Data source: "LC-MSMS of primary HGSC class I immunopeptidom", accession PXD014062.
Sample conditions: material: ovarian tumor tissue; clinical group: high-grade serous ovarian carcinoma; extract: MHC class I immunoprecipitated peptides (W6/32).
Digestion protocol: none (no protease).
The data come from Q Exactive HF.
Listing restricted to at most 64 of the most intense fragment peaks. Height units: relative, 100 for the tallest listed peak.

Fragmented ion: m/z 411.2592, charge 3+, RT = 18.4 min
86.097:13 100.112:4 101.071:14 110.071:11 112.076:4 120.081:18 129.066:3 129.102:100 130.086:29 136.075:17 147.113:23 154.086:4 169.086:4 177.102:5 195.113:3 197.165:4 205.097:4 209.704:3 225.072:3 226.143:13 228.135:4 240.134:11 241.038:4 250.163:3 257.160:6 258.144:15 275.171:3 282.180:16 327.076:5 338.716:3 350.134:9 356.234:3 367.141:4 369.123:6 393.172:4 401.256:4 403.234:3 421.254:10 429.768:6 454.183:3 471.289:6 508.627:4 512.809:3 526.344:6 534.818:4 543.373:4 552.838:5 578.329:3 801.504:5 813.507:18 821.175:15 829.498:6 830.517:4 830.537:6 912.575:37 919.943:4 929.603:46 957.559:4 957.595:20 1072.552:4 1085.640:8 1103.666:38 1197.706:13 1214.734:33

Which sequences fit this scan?
KIRQKGFVQK
Conf.: almost certain
Other candidates: none

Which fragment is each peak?
86.097 = immonium L/I, 101.071 = immonium Q, 120.081 = immonium F, 129.102 = y1-H2O, 130.086 = y1-NH3, 147.113 = y1, 257.160 = y2-H2O, 258.144 = y2-NH3, 275.171 = y2, 356.234 = b6 2+, 421.254 = b7-NH3 2+, 429.768 = b7 2+, 526.344 = b4, 534.818 = b9-NH3 2+, 578.329 = y5, 929.603 = a8, 957.595 = b8, 1103.666 = y9

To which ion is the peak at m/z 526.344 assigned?
m/z 526.344 = b4; the first 4 residues (KIRQ), charge 1+.

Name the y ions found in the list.
y1, y2, y5 and y9.